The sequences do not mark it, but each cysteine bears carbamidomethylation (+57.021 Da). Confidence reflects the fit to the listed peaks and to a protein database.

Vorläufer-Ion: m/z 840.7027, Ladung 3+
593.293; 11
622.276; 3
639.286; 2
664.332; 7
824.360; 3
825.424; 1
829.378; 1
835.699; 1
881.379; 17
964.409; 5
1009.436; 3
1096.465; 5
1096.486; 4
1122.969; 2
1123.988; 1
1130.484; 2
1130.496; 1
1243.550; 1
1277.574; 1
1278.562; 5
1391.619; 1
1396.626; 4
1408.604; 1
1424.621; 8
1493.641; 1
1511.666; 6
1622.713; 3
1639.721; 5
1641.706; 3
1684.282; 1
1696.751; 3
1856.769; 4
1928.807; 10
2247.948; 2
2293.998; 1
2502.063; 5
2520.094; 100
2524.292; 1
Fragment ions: y5 at 593.29, y6 at 664.33, y7 at 824.36, y8 at 881.38, y9 at 1009.44, y10 at 1096.47, y11 at 1243.55, y11²⁺ at 622.28, b8 at 1130.50, b9 at 1277.57, b9²⁺ at 639.29, b10 at 1424.62, b11 at 1511.67, b12 at 1639.72, b13 at 1696.75, b14 at 1856.77, b15²⁺ at 964.41, b18²⁺ at 1122.97, b11-H2O at 1493.64, b12-NH3 at 1622.71, prec at 2520.09
Interpretation: INHCK[+86.0368]FDEFFSQGCAPGYEK
Confidence in the match: 35%
Could also be: none close

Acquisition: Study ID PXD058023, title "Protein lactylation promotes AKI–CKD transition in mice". Sample species: Mus musculus. Conditions of this sample: material: kidney. Protease: trypsin. Spectra from timsTOF Pro. Multiply charged fragments may be listed at their singly charged m/z, since the data were charge-deconvoluted.